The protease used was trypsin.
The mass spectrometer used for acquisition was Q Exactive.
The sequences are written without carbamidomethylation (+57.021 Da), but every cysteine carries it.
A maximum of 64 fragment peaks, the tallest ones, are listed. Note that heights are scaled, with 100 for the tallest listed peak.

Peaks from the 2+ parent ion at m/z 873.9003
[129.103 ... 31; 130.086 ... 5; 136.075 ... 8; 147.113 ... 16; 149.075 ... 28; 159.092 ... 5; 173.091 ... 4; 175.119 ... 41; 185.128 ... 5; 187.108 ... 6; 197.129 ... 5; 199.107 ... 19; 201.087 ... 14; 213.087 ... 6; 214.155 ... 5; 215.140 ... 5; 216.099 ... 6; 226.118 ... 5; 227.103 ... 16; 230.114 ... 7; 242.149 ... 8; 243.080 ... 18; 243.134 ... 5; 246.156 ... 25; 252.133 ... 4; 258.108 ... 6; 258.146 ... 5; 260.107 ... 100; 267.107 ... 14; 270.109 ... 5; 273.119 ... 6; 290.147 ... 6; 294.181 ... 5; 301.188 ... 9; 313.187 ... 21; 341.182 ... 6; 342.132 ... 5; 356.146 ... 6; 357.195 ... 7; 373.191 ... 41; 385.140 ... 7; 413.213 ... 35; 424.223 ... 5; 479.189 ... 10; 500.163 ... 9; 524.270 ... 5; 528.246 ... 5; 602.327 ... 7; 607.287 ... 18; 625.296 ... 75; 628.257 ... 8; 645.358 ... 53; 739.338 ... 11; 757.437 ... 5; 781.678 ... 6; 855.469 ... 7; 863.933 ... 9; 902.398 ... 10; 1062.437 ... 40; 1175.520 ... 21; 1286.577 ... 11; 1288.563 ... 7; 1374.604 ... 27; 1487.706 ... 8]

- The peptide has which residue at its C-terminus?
  The residue is lysine (K).

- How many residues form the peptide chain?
  Peptide length = 14 residues.

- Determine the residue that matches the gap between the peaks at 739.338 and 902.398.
  Difference 163.060, in line with tyrosine (Y) (residue mass 163.063).

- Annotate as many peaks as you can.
  y1-H2O at 129.103, y1-NH3 at 130.086, imm Y at 136.075, y1 at 147.113, LA internal at 185.128, PD internal at 213.087, QL-CO internal at 214.155, QL internal at 242.149, b2-NH3 at 243.080, y2-H2O at 258.146, b2 at 260.107, HE internal at 267.107, QLA internal at 313.187, b3 at 373.191, y3 at 413.213, PDHE internal at 479.189, y4 at 528.246, y5-H2O at 607.287, y5 at 625.296, y6 at 739.338, y7 at 902.398, y8 at 1062.437, y9 at 1175.520, y11 at 1374.604, y12 at 1487.706

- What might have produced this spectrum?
  MQLAQLCYNPDHEK
Estimated confidence: very strong
Next best: none

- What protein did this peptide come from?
  Glutathione S-transferase mu 3 (GSTM3, A0AC11B7L1), residues 148 to 161; number of other genes with the same peptide: 1.

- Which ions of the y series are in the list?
  y1, y3, y4, y5, y6, y7, y8, y9, y11 and y12.

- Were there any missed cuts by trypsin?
  Zero missed sites.